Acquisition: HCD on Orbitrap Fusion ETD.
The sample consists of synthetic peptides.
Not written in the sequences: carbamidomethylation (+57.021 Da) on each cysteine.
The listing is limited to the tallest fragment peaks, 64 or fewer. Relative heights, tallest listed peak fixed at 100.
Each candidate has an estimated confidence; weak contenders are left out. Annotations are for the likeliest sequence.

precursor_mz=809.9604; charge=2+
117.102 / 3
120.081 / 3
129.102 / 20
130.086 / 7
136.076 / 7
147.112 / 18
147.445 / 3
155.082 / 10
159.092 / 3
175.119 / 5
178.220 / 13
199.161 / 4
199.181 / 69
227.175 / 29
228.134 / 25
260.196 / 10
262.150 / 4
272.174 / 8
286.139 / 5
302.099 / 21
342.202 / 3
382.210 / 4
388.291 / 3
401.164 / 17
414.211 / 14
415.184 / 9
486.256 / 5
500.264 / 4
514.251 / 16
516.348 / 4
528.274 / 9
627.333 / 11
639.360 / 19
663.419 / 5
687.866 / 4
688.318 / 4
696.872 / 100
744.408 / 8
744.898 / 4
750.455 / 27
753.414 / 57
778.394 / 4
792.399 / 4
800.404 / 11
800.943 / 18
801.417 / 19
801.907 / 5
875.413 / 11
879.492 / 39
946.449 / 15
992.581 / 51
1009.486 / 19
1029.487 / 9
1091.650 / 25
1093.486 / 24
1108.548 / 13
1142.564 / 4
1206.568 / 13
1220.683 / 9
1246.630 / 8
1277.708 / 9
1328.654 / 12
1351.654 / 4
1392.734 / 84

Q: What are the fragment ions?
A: 147.112 (y1 +K), 260.196 (y2 +L), 388.291 (y3 +K), 516.348 (y4 +Q), 663.419 (y5 +F), 750.455 (y6 +S), 879.492 (y7 +E), 992.581 (y8 +L), 1091.650 (y9 +V), 1220.683 (y10 +E), 1277.708 (y11 +G), 639.360 (y11^2+), 1392.734 (y12 +N[+0.9840]), 696.872 (y12^2+), 753.414 (y13^2+ +L), 227.175 (b2 +IL), 342.202 (b3 +N[+0.9840]), 627.333 (b6 +GEV), 129.102 (y1-H2O), 130.086 (y1-NH3), 687.866 (y12-H2O^2+), 744.408 (y13-H2O^2+), 744.898 (y13-NH3^2+), 199.181 (a2), 800.943 (precursor-H2O^2+), 286.139 (internal LN[+0.9840]G), 302.099 (internal N[+0.9840]GE), 401.164 (internal N[+0.9840]GEV), 415.184 (internal LN[+0.9840]GE), 120.081 (immonium F)

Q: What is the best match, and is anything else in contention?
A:
#1 ILN[+0.9840]GEVLESFQKLK (prob. 99%)

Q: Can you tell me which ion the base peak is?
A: The ion observed at m/z 696.872 is y12^2+. It represents the last 12 residues (NGEVLESFQKLK), charge 2+.

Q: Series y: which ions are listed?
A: y1, y2, y3, y4, y5, y6, y7, y8, y9, y10, y11, y12 and y13.

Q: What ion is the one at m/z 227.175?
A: That's b2 at m/z 227.175, in other words the first 2 residues (IL), charge 1+.

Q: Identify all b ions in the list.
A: b2, b3 and b6.